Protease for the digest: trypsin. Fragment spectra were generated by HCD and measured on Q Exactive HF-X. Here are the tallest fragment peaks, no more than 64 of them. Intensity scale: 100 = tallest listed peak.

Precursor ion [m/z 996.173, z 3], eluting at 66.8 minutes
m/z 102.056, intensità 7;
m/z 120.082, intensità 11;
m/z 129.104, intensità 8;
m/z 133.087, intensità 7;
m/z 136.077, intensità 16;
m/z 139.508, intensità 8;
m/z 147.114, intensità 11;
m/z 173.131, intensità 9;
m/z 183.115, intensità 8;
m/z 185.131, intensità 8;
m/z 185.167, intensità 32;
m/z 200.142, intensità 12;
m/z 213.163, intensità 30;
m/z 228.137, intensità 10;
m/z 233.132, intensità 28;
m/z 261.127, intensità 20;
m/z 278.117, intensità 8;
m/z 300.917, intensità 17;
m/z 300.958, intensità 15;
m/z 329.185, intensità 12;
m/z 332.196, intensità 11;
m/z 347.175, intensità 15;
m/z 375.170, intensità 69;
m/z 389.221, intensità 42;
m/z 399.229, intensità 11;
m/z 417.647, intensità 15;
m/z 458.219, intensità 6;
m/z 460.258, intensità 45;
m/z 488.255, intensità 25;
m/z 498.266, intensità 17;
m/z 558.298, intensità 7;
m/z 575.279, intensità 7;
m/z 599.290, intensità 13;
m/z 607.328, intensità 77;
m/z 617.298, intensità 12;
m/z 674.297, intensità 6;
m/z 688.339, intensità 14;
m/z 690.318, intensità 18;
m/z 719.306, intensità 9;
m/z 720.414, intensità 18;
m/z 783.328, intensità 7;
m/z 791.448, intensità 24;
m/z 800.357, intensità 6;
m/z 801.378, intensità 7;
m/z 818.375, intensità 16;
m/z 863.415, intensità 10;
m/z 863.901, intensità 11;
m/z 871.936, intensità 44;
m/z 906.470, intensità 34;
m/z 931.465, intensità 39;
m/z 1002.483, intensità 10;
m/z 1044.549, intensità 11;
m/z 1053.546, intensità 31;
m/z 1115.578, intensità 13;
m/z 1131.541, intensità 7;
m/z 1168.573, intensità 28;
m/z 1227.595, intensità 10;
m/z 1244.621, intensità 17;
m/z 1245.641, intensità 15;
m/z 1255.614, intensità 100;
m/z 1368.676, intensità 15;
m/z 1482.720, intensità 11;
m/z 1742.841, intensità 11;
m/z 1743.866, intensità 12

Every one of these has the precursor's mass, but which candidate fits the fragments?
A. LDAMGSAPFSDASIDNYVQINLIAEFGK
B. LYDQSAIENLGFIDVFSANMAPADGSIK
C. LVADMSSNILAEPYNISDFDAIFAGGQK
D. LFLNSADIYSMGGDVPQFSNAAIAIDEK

Answer C: LVADMSSNILAEPYNISDFDAIFAGGQK.

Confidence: 99%
Explained peaks: 147.114 = y1 +K, 332.196 = y3 +GQ, 389.221 = y4 +G, 460.258 = y5 +A, 607.328 = y6 +F, 720.414 = y7 +I, 791.448 = y8 +A, 906.470 = y9 +D, 1053.546 = y10 +F, 1168.573 = y11 +D, 1255.614 = y12 +S, 1368.676 = y13 +I, 1482.720 = y14 +N, 1742.841 = y16 +PY, 871.936 = y16^2+, 213.163 = b2 +LV, 399.229 = b4 +AD, 617.298 = b6 +MS, 818.375 = b8 +SN, 931.465 = b9 +I, 1044.549 = b10 +L, 1115.578 = b11 +A, 1244.621 = b12 +E, 129.104 = y1-H2O, 863.415 = y16-NH3^2+, 599.290 = b6-H2O, 800.357 = b8-H2O, 1227.595 = b12-NH3, 185.167 = a2, 185.131 = LA internal, 200.142 = NI-CO internal, 228.137 = NI internal, 233.132 = PY-CO internal, 261.127 = PY internal, 278.117 = YN internal, 375.170 = PYN internal, 488.255 = PYNI internal, 690.318 = PYNISD internal, 102.056 = E immonium, 120.082 = F immonium, 136.077 = Y immonium